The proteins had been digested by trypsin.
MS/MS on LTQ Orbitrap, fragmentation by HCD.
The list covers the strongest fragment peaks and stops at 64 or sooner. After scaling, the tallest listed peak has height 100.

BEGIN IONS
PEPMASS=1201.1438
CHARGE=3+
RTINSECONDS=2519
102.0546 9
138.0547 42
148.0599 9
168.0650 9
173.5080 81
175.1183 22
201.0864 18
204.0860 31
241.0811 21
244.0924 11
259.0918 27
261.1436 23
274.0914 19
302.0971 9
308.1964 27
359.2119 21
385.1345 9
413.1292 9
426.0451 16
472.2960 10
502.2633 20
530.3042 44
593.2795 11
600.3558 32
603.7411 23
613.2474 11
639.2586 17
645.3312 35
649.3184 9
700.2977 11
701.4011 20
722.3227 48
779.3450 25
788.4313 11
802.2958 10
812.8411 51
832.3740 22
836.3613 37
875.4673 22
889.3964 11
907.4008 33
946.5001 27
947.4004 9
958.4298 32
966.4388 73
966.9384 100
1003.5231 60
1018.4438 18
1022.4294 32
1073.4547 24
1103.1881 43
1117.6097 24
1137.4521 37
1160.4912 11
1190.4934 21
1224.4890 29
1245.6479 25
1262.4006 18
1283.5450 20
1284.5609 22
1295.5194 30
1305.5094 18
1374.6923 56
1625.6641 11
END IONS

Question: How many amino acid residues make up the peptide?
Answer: Length: 31 residues.

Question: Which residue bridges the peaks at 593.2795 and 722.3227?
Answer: The separation is 129.0432, consistent with glutamate (E) at residue mass 129.0426.

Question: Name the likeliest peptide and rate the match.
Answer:
1. [+229.1629]-M[+15.9949]ESEGGADDSAEEGDLLDDDDNEDRGDDQLE: 0.99

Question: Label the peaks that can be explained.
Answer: 148.0599: y1; 261.1436: y2; 832.3740: y7; 947.4004: y8; 1190.4934: y10; 1305.5094: y11; 593.2795: b3; 722.3227: b4; 779.3450: b5; 836.3613: b6; 907.4008: b7; 1022.4294: b8; 1137.4521: b9; 1224.4890: b10; 1295.5194: b11; 889.3964: b7-H2O; 958.4298: b8-CH4SO; 1073.4547: b9-CH4SO; 1160.4912: b10-CH4SO; 244.0924: internal-EGG; 302.0971: internal-ADD; 102.0546: Imm-E